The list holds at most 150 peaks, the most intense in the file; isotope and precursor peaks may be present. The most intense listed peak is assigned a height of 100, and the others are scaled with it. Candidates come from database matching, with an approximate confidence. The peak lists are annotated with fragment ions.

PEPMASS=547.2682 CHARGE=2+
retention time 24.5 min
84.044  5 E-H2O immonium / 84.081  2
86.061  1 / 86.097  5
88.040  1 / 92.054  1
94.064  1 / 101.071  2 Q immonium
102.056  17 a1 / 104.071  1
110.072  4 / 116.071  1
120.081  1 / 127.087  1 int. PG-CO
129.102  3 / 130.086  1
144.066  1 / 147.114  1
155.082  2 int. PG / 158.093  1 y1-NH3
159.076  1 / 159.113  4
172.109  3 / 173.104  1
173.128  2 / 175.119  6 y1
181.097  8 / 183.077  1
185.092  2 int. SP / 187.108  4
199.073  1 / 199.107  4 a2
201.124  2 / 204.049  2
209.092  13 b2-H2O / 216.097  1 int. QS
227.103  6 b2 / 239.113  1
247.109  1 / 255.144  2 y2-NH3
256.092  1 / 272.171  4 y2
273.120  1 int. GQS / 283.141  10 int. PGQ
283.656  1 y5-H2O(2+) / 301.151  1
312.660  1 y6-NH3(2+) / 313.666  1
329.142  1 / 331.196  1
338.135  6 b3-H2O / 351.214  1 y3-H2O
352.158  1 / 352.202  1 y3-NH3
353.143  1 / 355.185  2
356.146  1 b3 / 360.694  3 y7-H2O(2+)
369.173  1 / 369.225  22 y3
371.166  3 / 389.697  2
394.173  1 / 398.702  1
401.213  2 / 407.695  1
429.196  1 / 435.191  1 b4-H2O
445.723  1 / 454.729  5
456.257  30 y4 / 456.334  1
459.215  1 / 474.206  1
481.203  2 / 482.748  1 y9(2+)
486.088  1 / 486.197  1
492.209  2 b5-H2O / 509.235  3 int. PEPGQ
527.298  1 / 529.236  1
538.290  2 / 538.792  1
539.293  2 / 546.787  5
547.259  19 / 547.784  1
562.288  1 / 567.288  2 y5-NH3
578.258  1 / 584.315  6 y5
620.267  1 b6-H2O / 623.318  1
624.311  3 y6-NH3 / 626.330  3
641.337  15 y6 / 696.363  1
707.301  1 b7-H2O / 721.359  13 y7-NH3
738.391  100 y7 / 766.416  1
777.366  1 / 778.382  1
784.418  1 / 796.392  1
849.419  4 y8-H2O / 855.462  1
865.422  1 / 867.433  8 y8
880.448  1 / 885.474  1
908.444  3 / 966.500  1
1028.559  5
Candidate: EPEPGQSPPR
Match confidence: very high
Modified residues: none
Chemical formula: C46H72N14O17
Calculated monoisotopic mass: 1092.5200 Da
Precursor mass error: +1.7 ppm
Intensity explained: 70%
Cleavages seen: 9 of 9
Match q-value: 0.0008
Protein match: Phospholipid phosphatase-related protein type 4 (PLPPR4, Q7Z2D5)
Species: Homo sapiens
Measured neutral mass: 1092.522 Da
Residues the ladder does not order: none

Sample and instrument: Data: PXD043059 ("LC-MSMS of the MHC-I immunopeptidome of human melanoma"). The sample analysed here came from Homo sapiens. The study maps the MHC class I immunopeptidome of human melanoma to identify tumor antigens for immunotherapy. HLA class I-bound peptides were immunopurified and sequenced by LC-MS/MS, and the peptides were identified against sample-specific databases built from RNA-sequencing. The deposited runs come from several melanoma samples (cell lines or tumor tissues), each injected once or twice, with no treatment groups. Conditions of this sample: extract: MHC class I immunoprecipitated peptides. Undigested sample; no protease applied. Data were collected on orbitrap.